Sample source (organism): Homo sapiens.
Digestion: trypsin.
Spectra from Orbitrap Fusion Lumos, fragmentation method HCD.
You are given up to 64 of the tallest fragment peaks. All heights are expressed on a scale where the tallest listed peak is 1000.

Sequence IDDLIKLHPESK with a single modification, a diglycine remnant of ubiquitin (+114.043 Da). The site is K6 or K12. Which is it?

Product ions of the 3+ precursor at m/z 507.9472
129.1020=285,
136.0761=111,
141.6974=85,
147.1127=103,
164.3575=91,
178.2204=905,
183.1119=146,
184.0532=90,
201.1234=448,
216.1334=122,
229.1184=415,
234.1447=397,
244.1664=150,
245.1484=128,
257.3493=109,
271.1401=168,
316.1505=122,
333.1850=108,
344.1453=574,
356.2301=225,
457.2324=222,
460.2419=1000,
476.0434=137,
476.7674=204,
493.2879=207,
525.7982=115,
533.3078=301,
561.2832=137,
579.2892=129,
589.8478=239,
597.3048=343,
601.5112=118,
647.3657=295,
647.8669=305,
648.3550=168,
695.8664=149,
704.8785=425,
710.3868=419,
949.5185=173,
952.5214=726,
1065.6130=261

K6 carries the modification: IDDLIK[GG]LHPESK. Placement on K6 fits y2 at 234.1447, y4 at 460.2419 and y6 at 710.3868; placement on K12 does not.

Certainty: 99%
Ions assigned:
y1: 147.1127
y2: 234.1447
y4: 460.2419
y5: 597.3048
y6: 710.3868
y7: 952.5214
y7^2: 476.7674
y8: 1065.6130
y8^2: 533.3078
y9^2: 589.8478
y10^2: 647.3657
y11^2: 704.8785
b2: 229.1184
b3: 344.1453
b4: 457.2324
y1-H2O: 129.1020
y2-H2O: 216.1334
y5-H2O: 579.2892
y11-H2O^2: 695.8664
a2: 201.1234
a3: 316.1505
int(IK[GG]): 356.2301
int(K[GG]LH): 493.2879
y10^2 M+1: 647.8669